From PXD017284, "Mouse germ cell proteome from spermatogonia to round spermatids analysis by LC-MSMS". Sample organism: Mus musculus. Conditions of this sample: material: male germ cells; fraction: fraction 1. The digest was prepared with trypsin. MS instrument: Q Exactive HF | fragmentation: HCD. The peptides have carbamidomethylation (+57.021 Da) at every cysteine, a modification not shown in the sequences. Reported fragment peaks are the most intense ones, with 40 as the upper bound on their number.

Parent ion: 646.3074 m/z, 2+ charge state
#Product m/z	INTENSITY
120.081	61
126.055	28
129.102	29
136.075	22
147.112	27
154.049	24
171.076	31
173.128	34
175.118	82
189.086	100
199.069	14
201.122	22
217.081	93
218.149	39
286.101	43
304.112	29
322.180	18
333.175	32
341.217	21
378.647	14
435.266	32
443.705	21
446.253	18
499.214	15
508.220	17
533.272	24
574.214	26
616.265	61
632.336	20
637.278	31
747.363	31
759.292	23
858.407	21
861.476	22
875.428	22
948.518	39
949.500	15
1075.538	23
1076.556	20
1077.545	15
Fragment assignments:
147.112  y1
218.149  y2
333.175  y3
632.336  y5
747.363  y6
875.428  y7
1075.538  y9
217.081  b2
304.112  b3
129.102  y1-H2O
201.122  y2-NH3
199.069  b2-H2O
286.101  b3-H2O
189.086  a2
Proposed peptide: SESLQDWLDAK
Match probability: 0.99
Other contenders: -
Mods: none; Chemical formula: C56H86N14O21; Error: -6.9 ppm; Explained intensity: 42%; Backbone bonds with an ion: 8 of 10; Organism: Mus musculus; Stretches of unproven order: S1-E2, W7-L8